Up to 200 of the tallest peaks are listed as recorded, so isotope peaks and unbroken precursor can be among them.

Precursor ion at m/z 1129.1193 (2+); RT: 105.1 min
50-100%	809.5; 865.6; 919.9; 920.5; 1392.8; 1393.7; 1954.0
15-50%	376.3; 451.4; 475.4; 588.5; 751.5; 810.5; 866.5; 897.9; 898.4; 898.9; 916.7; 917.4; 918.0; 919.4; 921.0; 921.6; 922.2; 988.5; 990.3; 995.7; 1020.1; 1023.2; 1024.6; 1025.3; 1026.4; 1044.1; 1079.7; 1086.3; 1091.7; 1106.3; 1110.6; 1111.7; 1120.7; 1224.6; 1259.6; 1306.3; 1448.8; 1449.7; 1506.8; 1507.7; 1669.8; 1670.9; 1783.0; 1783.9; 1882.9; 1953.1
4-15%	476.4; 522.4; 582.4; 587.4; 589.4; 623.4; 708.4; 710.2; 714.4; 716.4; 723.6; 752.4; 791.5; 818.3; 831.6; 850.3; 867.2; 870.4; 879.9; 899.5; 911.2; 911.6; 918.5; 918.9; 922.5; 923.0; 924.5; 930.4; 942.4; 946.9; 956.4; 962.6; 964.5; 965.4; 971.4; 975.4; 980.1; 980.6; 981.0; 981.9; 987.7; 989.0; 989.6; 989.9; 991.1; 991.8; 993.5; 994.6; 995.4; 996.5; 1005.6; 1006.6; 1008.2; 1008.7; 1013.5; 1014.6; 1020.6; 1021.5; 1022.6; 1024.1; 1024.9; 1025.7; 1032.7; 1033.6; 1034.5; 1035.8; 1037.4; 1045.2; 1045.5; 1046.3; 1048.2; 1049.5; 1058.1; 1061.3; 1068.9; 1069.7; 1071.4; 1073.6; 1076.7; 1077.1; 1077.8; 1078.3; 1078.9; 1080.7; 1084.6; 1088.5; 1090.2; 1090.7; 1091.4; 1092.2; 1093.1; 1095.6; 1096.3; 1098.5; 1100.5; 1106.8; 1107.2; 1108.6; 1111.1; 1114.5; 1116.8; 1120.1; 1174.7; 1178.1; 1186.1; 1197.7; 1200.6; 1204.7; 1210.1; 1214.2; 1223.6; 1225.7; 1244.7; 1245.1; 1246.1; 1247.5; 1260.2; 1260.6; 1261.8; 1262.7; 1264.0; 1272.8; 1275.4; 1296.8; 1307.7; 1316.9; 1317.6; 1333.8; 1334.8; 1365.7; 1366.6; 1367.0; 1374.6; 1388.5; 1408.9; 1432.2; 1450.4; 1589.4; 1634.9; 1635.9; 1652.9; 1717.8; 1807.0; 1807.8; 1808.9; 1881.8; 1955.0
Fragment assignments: 451.4 -> y1 +K(itraq8), 522.4 -> y2 +A, 623.4 -> y3 +T, 809.5 -> y4 +W, 924.5 -> y5 +D, 1224.6 -> y8 +TQA, 1392.8 -> y10 +PA, 1506.8 -> y11 +N, 1669.8 -> y12 +Y, 1783.0 -> y13 +I, 376.3 -> b1 +(itraq8)-A, 475.4 -> b2 +V, 588.5 -> b3 +I, 751.5 -> b4 +Y, 865.6 -> b5 +N, 962.6 -> b6 +P, 1033.6 -> b7 +A, 1262.7 -> b9 +TQ, 1333.8 -> b10 +A, 1448.8 -> b11 +D, 1634.9 -> b12 +W, 1807.0 -> b14 +TA, 791.5 -> y4-H2O, 1652.9 -> y12-NH3, 1244.7 -> b9-H2O, 723.6 -> a4, 1005.6 -> a7, 1120.1 -> precursor-H2O(2+), 476.4 -> b2 13C, 589.4 -> b3 13C, 752.4 -> b4 13C, 810.5 -> y4 13C, 866.5 -> b5 13C, 1225.7 -> y8 13C, 1334.8 -> b10 13C, 1393.7 -> y10 13C, 1449.7 -> b11 13C, 1507.7 -> y11 13C, 1635.9 -> b12 13C, 1670.9 -> y12 13C, 1783.9 -> y13 13C, 1807.8 -> b14 13C
Rank 1: (itraq8)-AVIYNPATQADWTAK(itraq8) [99%]
PTMs: an iTRAQ 8-plex tag on the N-terminus and an iTRAQ 8-plex tag on K15; Chemical formula: C89[13C]14H161N25[15N]2O29; Theoretical neutral mass: 2256.2364 Da; Precursor mass error: -5.5 ppm; Share of listed intensity explained: 34%; Bond coverage: 13 of 14; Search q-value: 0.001; Organism: Rattus norvegicus; Observed mass: 2256.224 Da; Order taken from the database: T8-Q9

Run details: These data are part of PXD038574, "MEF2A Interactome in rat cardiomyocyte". Derived from Rattus norvegicus. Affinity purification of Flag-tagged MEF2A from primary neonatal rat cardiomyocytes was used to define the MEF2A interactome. Conditions of this sample: strain: Sprague Dawley; material: primary neonatal cardiomyocytes; treatment: anti-Flag immunoprecipitation; medium: DMEM/F12 with 10% fetal bovine serum; mixed conditions: 3 Flag-MEF2A transfected and 3 non-transfected control IPs. Proteolytic enzyme: trypsin. Instrument: Orbitrap Fusion; fragmentation: CID. Expect fragment mass errors of up to 0.5 m/z.